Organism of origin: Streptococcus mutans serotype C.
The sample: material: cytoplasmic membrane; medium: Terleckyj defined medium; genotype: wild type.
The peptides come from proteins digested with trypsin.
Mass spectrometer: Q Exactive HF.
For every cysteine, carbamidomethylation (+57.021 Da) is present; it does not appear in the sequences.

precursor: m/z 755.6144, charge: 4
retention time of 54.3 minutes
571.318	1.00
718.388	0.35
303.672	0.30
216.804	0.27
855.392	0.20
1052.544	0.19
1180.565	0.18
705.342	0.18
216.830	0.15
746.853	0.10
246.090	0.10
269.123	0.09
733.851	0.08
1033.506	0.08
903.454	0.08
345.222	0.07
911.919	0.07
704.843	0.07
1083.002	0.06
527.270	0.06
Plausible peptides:
- ERPYHVTICNHCAAIVENHFPEAVR (confidence 90%)
PTMs: only the fixed ones
Molecular formula: C131H199N41O38S2
Error: -1.9 ppm
Share of listed intensity explained: 55%
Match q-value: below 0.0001
From protein: Isoleucine--tRNA ligase (ileS, Q8DVD3)
Taxon: Streptococcus mutans
Neutral mass: 3018.428 Da
Labelled peaks:
269.123 b2-17
345.222 y3
571.318 y5
718.388 y6
855.392 b14^2
911.919 b15^2
1083.002 b18^2
1180.565 y10-17